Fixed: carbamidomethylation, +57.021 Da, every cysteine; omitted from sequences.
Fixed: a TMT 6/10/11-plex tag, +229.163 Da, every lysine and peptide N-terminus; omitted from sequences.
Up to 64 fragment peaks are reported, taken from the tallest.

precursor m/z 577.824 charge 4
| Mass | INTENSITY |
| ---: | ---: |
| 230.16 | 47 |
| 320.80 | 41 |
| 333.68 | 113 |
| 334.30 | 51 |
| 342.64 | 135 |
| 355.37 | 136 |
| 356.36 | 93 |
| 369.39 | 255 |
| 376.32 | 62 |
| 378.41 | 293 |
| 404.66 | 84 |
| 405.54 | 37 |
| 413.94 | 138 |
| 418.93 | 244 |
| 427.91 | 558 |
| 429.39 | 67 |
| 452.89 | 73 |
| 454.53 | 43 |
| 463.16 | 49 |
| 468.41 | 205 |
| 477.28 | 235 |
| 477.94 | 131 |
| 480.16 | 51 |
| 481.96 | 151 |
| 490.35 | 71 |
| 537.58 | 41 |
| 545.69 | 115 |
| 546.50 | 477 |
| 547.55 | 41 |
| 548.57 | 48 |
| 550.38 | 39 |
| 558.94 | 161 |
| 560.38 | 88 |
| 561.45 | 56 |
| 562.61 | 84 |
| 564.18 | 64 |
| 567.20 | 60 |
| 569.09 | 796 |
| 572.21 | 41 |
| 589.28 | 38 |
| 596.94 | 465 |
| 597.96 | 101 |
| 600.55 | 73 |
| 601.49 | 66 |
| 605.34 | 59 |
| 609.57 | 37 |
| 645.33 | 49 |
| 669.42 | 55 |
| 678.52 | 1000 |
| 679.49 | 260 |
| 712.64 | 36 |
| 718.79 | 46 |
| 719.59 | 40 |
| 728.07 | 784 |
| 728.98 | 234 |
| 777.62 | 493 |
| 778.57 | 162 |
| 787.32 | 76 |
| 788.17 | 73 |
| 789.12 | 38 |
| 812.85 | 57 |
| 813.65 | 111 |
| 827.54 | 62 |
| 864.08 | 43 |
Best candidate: ESHTAVVYTEKDNK [0.99]
Theoretical neutral mass: 2307.2679 Da | Bond coverage: 10 of 13 | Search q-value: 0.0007 | Source protein: Host cell factor 1 (HCFC1, P51610) | Location: 201-214 | Observed mass: 2307.267 Da
Ions assigned: b(4)^2+ (342.64), y(1) (376.32), b(5)^2+ (378.41), b(6)^2+ (427.91), b(7)-H2O^2+ (468.41), b(7)^2+ (477.28), y(4)^2+ (481.96), y(2) (490.35), y(5)^2+ (546.50), b(8)^2+ (558.94), b(11)^3+ (569.09), y(6)^2+ (596.94), y(3) (605.34), b(9)^2+ (609.57), y(7)^2+ (678.52), y(8)^2+ (728.07), y(9)^2+ (777.62)

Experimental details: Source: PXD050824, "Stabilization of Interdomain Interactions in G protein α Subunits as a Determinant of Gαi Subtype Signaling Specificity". The sample material stems from Homo sapiens. Proximity-labeling proteomics compared the interaction partners of the closely related G protein subunits Gαi1 and Gαi2 to explain why Gαi1 engages targets such as PDZ-RhoGEF more strongly. Labeled proteins were digested on bead, multiplexed with TMT 11-plex and fractionated, so each run mixes all conditions. Proteolysis was carried out with trypsin. Peptides were fragmented with CID and the spectra were recorded on Orbitrap Fusion. The fragment scans are low resolution (about ±0.5 m/z).